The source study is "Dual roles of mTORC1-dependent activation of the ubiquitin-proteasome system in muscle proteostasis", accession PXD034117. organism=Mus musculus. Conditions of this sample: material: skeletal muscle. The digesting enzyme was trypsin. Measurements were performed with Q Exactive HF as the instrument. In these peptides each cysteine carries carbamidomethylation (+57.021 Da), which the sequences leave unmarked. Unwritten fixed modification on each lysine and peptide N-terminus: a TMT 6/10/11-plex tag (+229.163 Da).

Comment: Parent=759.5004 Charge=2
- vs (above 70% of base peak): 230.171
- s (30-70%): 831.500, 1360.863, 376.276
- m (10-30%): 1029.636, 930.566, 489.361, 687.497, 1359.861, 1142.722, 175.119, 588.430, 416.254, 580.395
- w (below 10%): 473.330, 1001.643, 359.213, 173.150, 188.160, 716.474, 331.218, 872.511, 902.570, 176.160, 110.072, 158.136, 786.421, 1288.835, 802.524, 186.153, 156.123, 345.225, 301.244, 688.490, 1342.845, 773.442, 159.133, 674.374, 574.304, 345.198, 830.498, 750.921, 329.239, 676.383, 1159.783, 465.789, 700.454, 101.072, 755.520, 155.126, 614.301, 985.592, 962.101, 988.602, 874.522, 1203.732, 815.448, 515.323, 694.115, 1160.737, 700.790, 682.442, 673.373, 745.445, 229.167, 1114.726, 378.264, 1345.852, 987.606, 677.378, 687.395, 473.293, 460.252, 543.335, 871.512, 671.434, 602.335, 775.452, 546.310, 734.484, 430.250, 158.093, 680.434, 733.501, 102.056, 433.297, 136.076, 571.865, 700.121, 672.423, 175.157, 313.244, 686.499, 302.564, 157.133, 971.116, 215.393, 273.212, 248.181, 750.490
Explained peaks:
y1: 376.28
y2: 489.36
y3: 588.43
y4: 687.50
y5: 802.52
y6: 1159.78
y6^2+: 580.40
b1: 359.21
b2: 716.47
b3: 831.50
b4: 930.57
b4^2+: 465.79
b5: 1029.64
b5^2+: 515.32
b6: 1142.72
b6^2+: 571.87
a1: 331.22
a4: 902.57
a5: 1001.64
a6: 1114.73
parent-18^2+: 750.49
int(KDVV): 671.43
imm E: 102.06
intact tag: 230.17
Likeliest peptide: EKDVVIK [99%]
Precursor mass error: +4.3 ppm
Share of listed intensity explained: 51%
Backbone bonds with an ion: 6 of 6
Neutral mass: 1516.986 Da